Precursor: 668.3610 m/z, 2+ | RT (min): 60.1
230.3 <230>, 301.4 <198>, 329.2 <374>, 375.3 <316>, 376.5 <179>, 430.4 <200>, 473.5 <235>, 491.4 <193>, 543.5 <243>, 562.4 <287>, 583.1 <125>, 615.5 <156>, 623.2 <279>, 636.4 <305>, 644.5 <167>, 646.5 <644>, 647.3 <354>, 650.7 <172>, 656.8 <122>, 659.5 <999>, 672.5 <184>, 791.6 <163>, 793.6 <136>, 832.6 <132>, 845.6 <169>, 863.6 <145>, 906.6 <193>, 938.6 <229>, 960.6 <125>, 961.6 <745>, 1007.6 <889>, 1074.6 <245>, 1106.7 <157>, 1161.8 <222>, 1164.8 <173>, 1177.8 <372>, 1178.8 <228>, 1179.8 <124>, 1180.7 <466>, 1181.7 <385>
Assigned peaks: 375.3 y3; 793.6 y6; 906.6 y7; 1007.6 y8; 329.2 b1; 430.4 b2; 543.5 b3; 672.5 b4; 832.6 b5; 961.6 b6; 1074.6 b7; 1161.8 b8; 301.4 a1; 644.5 a4; 659.5 parent-H2O++
Suggested sequence: [+229.1629]-VTLEC[+57.0215]ELSR
Confidence: probable
Calculated mass: 1334.7067 Da | Precursor mass error: +0.6 ppm | Explained intensity: 47% | Bond coverage: 8 of 8

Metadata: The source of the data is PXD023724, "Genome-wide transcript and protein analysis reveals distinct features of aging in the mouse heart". Taxon: Mus musculus. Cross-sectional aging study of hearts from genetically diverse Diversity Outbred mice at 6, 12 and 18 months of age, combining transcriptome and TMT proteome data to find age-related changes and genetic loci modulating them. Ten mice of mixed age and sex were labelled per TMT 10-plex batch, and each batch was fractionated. The sample: strain: Diversity Outbred; material: heart; mixed in run: 10 mice of ages 6, 12 and 18 months, both sexes. Digestion protease: trypsin. Instrument and fragmentation method: Orbitrap Fusion, CID. MS2 resolution: low (0.5 m/z tolerance).